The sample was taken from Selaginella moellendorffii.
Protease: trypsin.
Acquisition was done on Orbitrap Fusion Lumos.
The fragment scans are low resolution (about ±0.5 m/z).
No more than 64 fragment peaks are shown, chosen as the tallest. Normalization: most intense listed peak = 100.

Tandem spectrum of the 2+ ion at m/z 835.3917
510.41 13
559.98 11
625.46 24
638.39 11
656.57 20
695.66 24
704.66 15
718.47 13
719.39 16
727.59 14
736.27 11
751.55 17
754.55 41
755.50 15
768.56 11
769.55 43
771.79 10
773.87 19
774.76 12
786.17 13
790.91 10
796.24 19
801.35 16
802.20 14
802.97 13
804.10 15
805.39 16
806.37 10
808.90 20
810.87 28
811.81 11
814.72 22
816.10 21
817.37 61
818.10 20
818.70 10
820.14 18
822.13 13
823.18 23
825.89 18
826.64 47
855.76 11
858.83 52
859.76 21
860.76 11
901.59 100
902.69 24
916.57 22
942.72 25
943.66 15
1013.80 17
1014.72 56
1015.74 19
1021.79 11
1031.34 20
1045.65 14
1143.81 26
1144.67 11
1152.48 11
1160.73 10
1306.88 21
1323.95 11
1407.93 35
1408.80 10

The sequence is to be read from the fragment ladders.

The precursor sits at m/z 835.3917 with charge 2+, so the neutral mass is 1668.769 Da.

For the y series, read from the C-terminus and start from water plus a proton (19.018):
y 510.41: +491.39 = a gap (residues unknown)
y 625.46: +115.05 = D
y 754.55: +129.09 = E
y 901.59: +147.04 = F
y 1014.72: +113.13 = L/I
y 1143.81: +129.09 = E
y 1306.88: +163.07 = Y
y 1407.93: +101.05 = T
Spacing between the final y ion and MH+: 261.85 = a mass that would fit D + F, or D + M(+15.99), or M + M, or V + Y

Beginning at a proton (1.007), read the b ions from the N-terminus:
b 656.57: +655.56 = a gap (residues unknown)
b 769.55: +112.98 = L/I
b 916.57: +147.02 = F
b 1045.65: +129.08 = E
b 1160.73: +115.08 = D
b 1323.95: +163.22 = Y
From: last b ion; to: whole peptide (MH+ - H2O); difference: 327.82 = a gap (residues unknown)

Result: <261.85>TYELFEDY<327.82>, incomplete where a mass is shown. Any L could be I.

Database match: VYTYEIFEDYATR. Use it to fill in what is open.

Gap 261.85 -> VY (262.132)
Gap 327.82 -> ATR (328.186)
Its calculated mass is 1668.767 Da, and the precursor gives 1668.769.

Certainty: near certain
Assigned peaks:
  510.41 y4
  625.46 y5
  754.55 y6
  901.59 y7
  1014.72 y8
  1143.81 y9
  1306.88 y10
  1407.93 y11
  704.66 y11^2
  786.17 y12^2
  656.57 b5
  769.55 b6
  916.57 b7
  1045.65 b8
  1160.73 b9
  1323.95 b10
  638.39 b5-H2O
  751.55 b6-H2O
  826.64 prec-H2O^2
  755.50 y6+i
  902.69 y7+i
  1015.74 y8+i
  1144.67 y9+i
  1408.80 y11+i